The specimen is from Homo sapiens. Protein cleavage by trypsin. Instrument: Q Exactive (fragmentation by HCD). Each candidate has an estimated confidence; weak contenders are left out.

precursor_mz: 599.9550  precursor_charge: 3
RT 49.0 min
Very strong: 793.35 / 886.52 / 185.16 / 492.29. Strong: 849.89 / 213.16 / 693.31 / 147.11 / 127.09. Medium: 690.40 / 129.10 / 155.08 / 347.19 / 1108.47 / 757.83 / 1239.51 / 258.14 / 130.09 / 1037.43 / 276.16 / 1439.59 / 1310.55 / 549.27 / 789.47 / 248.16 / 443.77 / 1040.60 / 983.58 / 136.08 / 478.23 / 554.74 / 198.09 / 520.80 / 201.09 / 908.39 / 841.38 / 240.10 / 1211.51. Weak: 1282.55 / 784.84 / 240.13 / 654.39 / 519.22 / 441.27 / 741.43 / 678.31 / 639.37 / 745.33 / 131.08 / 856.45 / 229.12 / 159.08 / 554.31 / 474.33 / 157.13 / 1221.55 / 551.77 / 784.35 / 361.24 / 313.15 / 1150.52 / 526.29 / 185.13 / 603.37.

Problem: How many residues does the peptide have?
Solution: 15 residues long.

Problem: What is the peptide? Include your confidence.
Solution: VLAEMREQYEAMAEK, probability 0.99

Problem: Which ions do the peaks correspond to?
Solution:
- 147.11: y1
- 276.16: y2
- 347.19: y3
- 478.23: y4
- 549.27: y5
- 678.31: y6
- 841.38: y7
- 693.31: y11^2
- 757.83: y12^2
- 793.35: y13^2
- 849.89: y14^2
- 213.16: b2
- 129.10: y1-H2O
- 130.09: y1-NH3
- 258.14: y2-H2O
- 784.35: y13-H2O^2
- 784.84: y13-NH3^2
- 551.77: b9-H2O^2
- 185.16: a2
- 201.09: int. AE
- 136.08: imm Y